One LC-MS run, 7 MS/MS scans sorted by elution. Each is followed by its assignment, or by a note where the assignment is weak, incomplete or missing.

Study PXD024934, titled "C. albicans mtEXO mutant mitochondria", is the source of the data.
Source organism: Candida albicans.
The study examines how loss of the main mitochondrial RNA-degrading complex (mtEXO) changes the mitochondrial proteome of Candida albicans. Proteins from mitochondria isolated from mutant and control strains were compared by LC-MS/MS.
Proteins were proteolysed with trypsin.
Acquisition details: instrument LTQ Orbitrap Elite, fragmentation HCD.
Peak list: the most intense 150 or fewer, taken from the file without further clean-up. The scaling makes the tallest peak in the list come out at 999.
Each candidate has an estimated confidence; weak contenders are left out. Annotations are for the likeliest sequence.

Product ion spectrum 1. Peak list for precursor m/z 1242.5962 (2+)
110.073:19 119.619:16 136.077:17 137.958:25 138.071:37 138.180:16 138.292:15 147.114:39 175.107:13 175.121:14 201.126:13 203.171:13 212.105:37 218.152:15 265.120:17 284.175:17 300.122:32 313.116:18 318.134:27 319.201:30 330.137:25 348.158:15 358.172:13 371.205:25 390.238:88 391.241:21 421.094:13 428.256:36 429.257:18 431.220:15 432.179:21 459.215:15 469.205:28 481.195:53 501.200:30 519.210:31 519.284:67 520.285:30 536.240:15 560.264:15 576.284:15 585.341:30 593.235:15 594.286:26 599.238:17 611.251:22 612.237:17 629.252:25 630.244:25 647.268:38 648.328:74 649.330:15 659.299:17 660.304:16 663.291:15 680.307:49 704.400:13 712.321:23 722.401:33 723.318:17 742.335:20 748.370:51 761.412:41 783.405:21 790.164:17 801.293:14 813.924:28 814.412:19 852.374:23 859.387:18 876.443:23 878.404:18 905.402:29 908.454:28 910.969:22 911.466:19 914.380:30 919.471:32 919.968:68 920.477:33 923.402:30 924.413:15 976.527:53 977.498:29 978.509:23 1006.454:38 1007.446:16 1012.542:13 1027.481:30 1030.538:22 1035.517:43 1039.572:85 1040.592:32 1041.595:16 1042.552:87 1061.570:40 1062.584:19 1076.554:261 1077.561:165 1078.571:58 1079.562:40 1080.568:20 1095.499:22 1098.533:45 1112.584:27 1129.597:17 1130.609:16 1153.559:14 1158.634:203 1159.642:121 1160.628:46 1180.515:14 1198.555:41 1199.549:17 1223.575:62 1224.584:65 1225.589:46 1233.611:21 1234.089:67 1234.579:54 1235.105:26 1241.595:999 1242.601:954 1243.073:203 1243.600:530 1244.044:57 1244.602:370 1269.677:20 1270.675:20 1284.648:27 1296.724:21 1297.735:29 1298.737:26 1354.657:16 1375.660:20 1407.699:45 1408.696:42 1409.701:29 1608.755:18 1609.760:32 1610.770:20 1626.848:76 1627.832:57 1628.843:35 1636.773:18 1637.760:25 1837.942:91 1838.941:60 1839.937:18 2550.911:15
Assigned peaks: 147.114 (y1 +K), 284.175 (y2 +H), 371.205 (y3 +S), 585.341 (y5 +TL), 722.401 (y6 +H), 1061.570 (y9 +PLE), 1158.634 (y10 +P), 1626.848 (y14), 813.924 (y14++), 1837.942 (y16 +PN), 919.471 (y16++), 318.134 (b3 +STE), 432.179 (b4 +N), 519.210 (b5 +S), 647.268 (b6 +Q), 704.400 (y6-H2O), 1269.677 (y11-NH3), 910.969 (y16-NH3++), 300.122 (b3-H2O), 501.200 (b5-H2O), 629.252 (b6-H2O), 630.244 (b6-NH3), 1180.515 (b11-H2O), 1233.611 (p-H2O++), 1234.089 (p-NH3++), 1242.601 (p++), 469.205 (int PNEQ), 680.307 (int PNPNEQ), 110.073 (imm. H), 911.466 (y16-NH3++ 13C), 919.968 (y16++ 13C), 920.477 (y16++ 13C2), 1159.642 (y10 13C), 1270.675 (y11-NH3 13C), 1838.941 (y16 13C), 1839.937 (y16 13C2)
Candidate: STENSQPNPNEQPPLEHTLSHK, probability 99%
Error: +4.1 ppm
Organism: Candida albicans

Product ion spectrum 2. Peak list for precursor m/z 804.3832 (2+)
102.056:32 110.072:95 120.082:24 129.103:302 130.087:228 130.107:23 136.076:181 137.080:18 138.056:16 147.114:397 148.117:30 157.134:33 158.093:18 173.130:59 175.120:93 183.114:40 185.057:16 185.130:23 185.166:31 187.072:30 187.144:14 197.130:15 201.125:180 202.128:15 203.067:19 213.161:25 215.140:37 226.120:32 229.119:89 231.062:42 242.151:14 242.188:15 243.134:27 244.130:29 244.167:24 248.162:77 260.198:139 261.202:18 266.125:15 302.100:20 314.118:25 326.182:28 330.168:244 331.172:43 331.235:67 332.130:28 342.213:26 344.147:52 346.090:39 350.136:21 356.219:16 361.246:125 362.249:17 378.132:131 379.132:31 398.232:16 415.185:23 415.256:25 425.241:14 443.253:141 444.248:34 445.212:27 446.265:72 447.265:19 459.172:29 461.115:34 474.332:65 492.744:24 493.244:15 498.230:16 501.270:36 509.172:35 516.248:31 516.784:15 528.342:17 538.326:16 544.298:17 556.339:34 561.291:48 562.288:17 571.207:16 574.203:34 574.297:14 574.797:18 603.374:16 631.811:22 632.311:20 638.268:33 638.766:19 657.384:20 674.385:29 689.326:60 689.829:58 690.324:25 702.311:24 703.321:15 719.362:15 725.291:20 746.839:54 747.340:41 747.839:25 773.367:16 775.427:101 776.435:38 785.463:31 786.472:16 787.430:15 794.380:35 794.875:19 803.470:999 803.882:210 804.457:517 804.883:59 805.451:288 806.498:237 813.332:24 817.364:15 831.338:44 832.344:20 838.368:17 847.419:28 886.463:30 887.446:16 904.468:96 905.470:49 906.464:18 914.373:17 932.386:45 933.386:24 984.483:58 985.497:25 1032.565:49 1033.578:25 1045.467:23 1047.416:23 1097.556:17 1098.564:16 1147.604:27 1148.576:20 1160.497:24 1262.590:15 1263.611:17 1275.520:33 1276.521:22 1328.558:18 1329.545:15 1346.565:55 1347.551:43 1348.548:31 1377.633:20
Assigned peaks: 147.114 (y1 +K), 260.198 (y2 +I), 331.235 (y3 +A), 446.265 (y4 +D), 561.291 (y5 +D), 674.385 (y6 +L), 775.427 (y7 +T), 904.468 (y8 +E), 1032.565 (y9 +K), 516.784 (y9++), 1147.604 (y10 +D), 574.297 (y10++), 631.811 (y11++ +D), 1377.633 (y12 +D), 689.326 (y12++), 746.839 (y13++ +D), 229.119 (b2 +LD), 344.147 (b3 +D), 459.172 (b4 +D), 574.203 (b5 +D), 831.338 (b7 +KE), 932.386 (b8 +T), 1045.467 (b9 +L), 1160.497 (b10 +D), 1275.520 (b11 +D), 638.268 (b11++), 1346.565 (b12 +A), 129.103 (y1-H2O), 130.087 (y1-NH3), 242.188 (y2-H2O), 886.463 (y8-H2O), 887.446 (y8-NH3), 813.332 (b7-H2O), 914.373 (b8-H2O), 1328.558 (b12-H2O), 1329.545 (b12-NH3), 201.125 (a2), 794.380 (p-H2O++), 157.134 (int AI-CO), 185.130 (int AI), 187.072 (int DA), 187.144 (int TL-CO), 197.130 (int TL-H2O), 203.067 (int DD-CO), 215.140 (int TL), 231.062 (int DD), 244.130 (int DK), 302.100 (int DDA), 330.168 (int TLD), 346.090 (int DDD), 415.185 (int LDDA), 461.115 (int DDDD), 102.056 (imm. E), 130.107 (y1-H2O 13C), 148.117 (y1 13C), 202.128 (a2 13C), 261.202 (y2 13C), 331.172 (int TLD 13C), 447.265 (y4 13C), 574.797 (y10++ 13C), 632.311 (y11++ 13C), 638.766 (b11++ 13C), 689.829 (y12++ 13C), 690.324 (y12++ 13C2), 747.340 (y13++ 13C), 747.839 (y13++ 13C2), 776.435 (y7 13C), 794.875 (p-H2O++ 13C), 832.344 (b7 13C), 905.470 (y8 13C), 933.386 (b8 13C), 1276.521 (b11 13C)
Candidate: LDDDDKETLDDAIK via the M+2 peak, probability 99%
Organism: Candida albicans

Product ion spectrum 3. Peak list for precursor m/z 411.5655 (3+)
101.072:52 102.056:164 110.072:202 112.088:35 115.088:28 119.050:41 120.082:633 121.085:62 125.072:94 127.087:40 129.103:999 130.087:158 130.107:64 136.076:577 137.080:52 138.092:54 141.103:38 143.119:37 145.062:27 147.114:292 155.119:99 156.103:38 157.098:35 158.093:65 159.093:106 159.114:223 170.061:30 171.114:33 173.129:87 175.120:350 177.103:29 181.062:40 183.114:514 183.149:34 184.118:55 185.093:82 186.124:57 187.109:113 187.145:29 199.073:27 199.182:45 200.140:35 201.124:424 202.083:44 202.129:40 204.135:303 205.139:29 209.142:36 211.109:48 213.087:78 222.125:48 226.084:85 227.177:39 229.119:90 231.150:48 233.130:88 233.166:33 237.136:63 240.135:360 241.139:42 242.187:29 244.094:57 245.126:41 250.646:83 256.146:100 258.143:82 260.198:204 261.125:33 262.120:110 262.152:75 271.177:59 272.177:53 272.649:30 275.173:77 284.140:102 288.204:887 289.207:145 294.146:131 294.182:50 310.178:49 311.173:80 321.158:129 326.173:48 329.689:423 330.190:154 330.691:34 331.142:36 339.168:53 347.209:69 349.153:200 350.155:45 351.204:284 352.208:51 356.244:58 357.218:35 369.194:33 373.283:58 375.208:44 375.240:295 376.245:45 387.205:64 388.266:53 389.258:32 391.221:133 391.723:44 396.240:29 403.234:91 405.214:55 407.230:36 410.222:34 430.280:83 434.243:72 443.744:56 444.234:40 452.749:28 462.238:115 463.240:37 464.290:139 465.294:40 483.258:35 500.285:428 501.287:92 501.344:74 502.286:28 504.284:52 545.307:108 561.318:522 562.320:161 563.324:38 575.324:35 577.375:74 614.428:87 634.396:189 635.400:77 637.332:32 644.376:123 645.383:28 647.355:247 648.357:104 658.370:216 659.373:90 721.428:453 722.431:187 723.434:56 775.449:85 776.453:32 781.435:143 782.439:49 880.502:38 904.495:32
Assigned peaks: 175.120 (y1 +R), 288.204 (y2 +L), 403.234 (y3 +D), 500.285 (y4 +P), 250.646 (y4++), 647.355 (y5 +F), 775.449 (y6 +K), 904.495 (y7 +E), 452.749 (y7++), 229.119 (b2 +EV), 158.093 (y1-NH3), 271.177 (y2-NH3), 483.258 (y4-NH3), 443.744 (y7-H2O++), 444.234 (y7-NH3++), 211.109 (b2-H2O), 310.178 (b3-H2O), 102.056 (a1), 201.124 (a2), 326.173 (int PDL), 357.218 (int VEK), 387.205 (int EKF-H2O), 405.214 (int EKF), 504.284 (int VEKF), 112.088 (imm. R-NH3), 120.082 (imm. F), 121.085 (imm. F 13C), 202.129 (a2 13C), 289.207 (y2 13C), 501.287 (y4 13C), 502.286 (y4 13C2), 648.357 (y5 13C), 776.453 (y6 13C)
Candidate: EVVEKFPDLR via the M+1 peak, probability 99%
Organism: Candida albicans

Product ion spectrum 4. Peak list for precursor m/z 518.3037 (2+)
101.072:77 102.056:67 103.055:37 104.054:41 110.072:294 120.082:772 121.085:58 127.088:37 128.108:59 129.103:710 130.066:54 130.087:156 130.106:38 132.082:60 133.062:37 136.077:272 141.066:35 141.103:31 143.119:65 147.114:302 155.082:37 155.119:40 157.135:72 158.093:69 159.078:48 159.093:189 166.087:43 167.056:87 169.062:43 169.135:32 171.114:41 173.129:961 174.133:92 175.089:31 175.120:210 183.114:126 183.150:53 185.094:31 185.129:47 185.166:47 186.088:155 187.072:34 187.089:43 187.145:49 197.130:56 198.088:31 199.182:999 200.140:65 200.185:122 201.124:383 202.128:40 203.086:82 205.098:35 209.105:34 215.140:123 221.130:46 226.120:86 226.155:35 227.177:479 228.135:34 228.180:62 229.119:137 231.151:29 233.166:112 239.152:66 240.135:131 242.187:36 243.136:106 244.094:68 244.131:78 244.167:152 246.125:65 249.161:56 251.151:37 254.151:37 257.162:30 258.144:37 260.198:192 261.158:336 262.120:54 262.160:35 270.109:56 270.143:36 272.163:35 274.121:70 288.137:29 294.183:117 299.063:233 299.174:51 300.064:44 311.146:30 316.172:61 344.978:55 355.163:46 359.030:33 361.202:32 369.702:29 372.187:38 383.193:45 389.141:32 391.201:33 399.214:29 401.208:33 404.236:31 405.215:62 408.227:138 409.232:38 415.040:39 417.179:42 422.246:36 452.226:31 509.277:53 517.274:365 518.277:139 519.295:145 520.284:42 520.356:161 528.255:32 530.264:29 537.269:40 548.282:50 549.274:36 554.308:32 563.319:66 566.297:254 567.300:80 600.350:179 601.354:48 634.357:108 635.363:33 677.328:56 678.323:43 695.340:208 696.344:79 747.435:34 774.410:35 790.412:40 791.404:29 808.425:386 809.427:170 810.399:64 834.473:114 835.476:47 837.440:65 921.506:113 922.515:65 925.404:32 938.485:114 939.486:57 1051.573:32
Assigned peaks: 147.114 (y1 +K), 261.158 (y2 +N), 408.227 (y3 +F), 509.277 (y4 +T), 566.297 (y5 +G), 695.340 (y6 +E), 808.425 (y7 +L), 921.506 (y8 +L), 227.177 (b2 +IL), 129.103 (y1-H2O), 130.087 (y1-NH3), 244.131 (y2-NH3), 391.201 (y3-NH3), 548.282 (y5-H2O), 549.274 (y5-NH3), 677.328 (y6-H2O), 790.412 (y7-H2O), 791.404 (y7-NH3), 199.182 (a2), 401.208 (int LEGT), 102.056 (imm. E), 120.082 (imm. F), 121.085 (imm. F 13C), 130.106 (y1-H2O 13C), 200.185 (a2 13C), 228.180 (b2 13C), 262.160 (y2 13C), 409.232 (y3 13C), 567.300 (y5 13C), 696.344 (y6 13C), 809.427 (y7 13C), 922.515 (y8 13C)
Candidate: ILLEGTFNK via the M+1 peak, probability 99%
Organism: Candida albicans

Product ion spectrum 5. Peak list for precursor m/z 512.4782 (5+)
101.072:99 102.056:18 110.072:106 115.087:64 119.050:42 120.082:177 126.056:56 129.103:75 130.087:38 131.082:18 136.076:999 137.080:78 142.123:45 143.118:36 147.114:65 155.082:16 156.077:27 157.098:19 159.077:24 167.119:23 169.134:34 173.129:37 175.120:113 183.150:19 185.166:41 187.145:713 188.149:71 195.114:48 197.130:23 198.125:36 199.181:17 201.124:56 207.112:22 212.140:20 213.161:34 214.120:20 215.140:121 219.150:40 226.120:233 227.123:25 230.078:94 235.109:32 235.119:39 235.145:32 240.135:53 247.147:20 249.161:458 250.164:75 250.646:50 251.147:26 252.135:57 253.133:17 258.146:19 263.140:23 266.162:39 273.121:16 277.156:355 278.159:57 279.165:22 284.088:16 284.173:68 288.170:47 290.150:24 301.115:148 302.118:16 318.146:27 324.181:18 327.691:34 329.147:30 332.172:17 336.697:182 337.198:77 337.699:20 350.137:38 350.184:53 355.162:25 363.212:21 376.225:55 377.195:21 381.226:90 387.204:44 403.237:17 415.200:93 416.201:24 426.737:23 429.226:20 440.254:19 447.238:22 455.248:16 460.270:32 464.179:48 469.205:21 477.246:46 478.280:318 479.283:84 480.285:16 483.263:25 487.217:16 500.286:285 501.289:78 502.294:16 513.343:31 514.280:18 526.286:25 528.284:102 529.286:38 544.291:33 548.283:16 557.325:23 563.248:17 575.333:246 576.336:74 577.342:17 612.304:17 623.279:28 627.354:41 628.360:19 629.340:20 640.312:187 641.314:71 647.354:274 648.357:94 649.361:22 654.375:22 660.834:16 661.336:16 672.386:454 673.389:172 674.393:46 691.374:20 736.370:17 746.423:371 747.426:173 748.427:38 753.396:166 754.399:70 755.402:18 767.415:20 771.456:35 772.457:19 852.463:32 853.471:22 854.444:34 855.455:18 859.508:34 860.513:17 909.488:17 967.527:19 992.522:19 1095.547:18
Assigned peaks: 147.114 (y1 +K), 284.173 (y2 +H), 381.226 (y3 +P), 478.280 (y4 +P), 575.333 (y5 +P), 288.170 (y5++), 672.386 (y6 +P), 336.697 (y6++), 771.456 (y7 +V), 852.463 (y16++), 215.140 (b2 +TI), 440.254 (b4 +PQ), 691.374 (b7 +PPG), 854.444 (b8 +Y), 967.527 (b9 +I), 129.103 (y1-H2O), 130.087 (y1-NH3), 266.162 (y2-H2O), 460.270 (y4-H2O), 197.130 (b2-H2O), 187.145 (a2), 131.082 (int GT-CO), 155.082 (int PG), 157.098 (int VG), 159.077 (int GT), 167.119 (int PP-CO), 173.129 (int TV-CO), 185.166 (int IV-CO), 195.114 (int PP), 198.125 (int PQ-CO), 201.124 (int TV), 207.112 (int AY-CO), 213.161 (int IV), 214.120 (int VN), 226.120 (int PQ), 230.078 (int ND), 235.109 (int AY), 235.119 (int PH), 235.145 (int YV-CO), 240.135 (int VGT-H2O), 249.161 (int YI-CO), 252.135 (int PPG), 258.146 (int VGT), 263.140 (int YV), 277.156 (int YI), 301.115 (int NDA), 318.146 (int PGY), 329.147 (int VND), 332.172 (int PPH), 350.137 (int DAY), 376.225 (int YIV), 415.200 (int PPGY), 429.226 (int PPPH), 464.179 (int NDAY), 477.246 (int PQPPG), 528.284 (int PPGYI), 627.354 (int PPGYIV), 640.312 (int PQPPGY), 101.072 (imm. Q), 110.072 (imm. H), 136.076 (imm. Y), 137.080 (imm. Y 13C), 188.149 (a2 13C), 227.123 (int PQ 13C), 250.164 (int YI-CO 13C), 278.159 (int YI 13C), 279.165 (int YI 13C2), 302.118 (int NDA 13C), 337.198 (y6++ 13C), 337.699 (y6++ 13C2), 416.201 (int PPGY 13C), 479.283 (y4 13C), 480.285 (y4 13C2), 529.286 (int PPGYI 13C), 576.336 (y5 13C), 577.342 (y5 13C2), 628.360 (int PPGYIV 13C), 641.314 (int PQPPGY 13C), 673.389 (y6 13C), 674.393 (y6 13C2), 772.457 (y7 13C), 855.455 (b8 13C)
Candidate: TIPQPPGYIVGTVNDAYVPPPPHK via the M+1 peak, probability 99%
Organism: Candida albicans

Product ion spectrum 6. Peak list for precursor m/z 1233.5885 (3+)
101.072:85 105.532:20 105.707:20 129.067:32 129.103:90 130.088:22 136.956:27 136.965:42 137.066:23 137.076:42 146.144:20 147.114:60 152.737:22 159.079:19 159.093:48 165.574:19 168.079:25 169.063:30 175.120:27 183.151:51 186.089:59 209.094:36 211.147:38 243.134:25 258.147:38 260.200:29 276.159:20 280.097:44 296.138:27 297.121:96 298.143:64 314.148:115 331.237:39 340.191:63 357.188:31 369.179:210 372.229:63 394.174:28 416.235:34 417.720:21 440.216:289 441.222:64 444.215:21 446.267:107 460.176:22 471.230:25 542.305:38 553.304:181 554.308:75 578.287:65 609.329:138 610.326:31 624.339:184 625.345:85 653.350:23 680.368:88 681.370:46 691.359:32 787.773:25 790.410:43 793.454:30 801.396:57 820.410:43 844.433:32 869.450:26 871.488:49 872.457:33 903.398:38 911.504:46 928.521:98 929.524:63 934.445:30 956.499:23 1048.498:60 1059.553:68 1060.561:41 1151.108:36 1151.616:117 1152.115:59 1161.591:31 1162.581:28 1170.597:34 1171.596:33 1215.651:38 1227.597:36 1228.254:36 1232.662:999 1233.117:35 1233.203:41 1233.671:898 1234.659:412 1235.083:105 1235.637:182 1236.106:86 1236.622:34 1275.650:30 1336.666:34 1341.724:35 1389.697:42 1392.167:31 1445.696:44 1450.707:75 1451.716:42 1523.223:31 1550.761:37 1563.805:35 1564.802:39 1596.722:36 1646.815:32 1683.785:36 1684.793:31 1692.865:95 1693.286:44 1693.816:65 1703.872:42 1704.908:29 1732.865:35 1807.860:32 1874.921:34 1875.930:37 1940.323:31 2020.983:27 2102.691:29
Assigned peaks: 147.114 (y1 +K), 578.287 (y5), 691.359 (y6 +I), 820.410 (y7 +E), 934.445 (y8 +N), 1048.498 (y9 +N), 1161.591 (y10 +I), 1389.697 (y12 +DI), 1392.167 (y25++), 186.089 (b2 +QG), 314.148 (b3 +Q), 129.103 (y1-H2O), 130.088 (y1-NH3), 258.147 (y2-NH3), 1683.785 (y30-NH3++), 168.079 (b2-H2O), 169.063 (b2-NH3), 296.138 (b3-H2O), 297.121 (b3-NH3), 394.174 (b4-NH3), 101.072 (a1)
Candidate: QGQPLEFNDTVGNQHDEPTSIDIINNEISSEQK via the M+2 peak, probability 70%; alternatively QGQPLEFN(+0.98)DTVGNQHDEPTSIDIINNEISSEQK via the M+1 peak, probability 15%; alternatively something else, probability 15%
Organism: Candida albicans

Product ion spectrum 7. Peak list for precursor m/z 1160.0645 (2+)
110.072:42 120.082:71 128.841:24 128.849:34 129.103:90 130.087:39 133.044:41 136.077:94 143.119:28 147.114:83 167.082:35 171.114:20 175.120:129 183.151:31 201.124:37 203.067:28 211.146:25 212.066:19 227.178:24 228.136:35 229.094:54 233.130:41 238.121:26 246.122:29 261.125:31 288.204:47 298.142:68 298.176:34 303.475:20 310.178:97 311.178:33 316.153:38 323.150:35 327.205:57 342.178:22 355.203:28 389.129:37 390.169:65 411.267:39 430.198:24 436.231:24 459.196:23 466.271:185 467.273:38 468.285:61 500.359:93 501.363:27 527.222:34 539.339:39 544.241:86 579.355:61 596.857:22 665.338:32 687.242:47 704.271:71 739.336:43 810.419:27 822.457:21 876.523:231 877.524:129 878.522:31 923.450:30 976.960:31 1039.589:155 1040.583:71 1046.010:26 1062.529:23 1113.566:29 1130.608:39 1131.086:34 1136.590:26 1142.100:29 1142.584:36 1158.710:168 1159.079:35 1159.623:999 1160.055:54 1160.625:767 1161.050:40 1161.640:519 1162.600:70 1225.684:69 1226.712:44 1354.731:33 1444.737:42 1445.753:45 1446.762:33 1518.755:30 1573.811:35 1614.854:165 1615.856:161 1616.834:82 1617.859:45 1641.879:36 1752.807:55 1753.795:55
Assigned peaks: 147.114 (y1 +K), 310.178 (y2 +Y), 466.271 (y4 +GV), 579.355 (y5 +I), 876.523 (y8 +PSL), 1039.589 (y9 +Y), 1225.684 (y11 +SV), 1354.731 (y12 +E), 1614.854 (y14 +PY), 203.067 (b2 +DS), 316.153 (b3 +L), 430.198 (b4 +N), 544.241 (b5 +N), 704.271 (b6 +C(+57.02)), 129.103 (y1-H2O), 130.087 (y1-NH3), 298.142 (b3-H2O), 687.242 (b6-NH3), 298.176 (int PSL), 342.178 (int LNN), 389.129 (int NNC(+57.02)), 390.169 (int PYE), 468.285 (int PSLIG), 739.336 (int PYESVY), 133.044 (imm. C(cam)), 136.077 (imm. Y), 467.273 (y4 13C), 877.524 (y8 13C), 878.522 (y8 13C2), 1615.856 (y14 13C)
Candidate: DSLNNC(+57.02)PYESVYPSLIGVYK via the M+1 peak, probability 99%
Organism: Candida albicans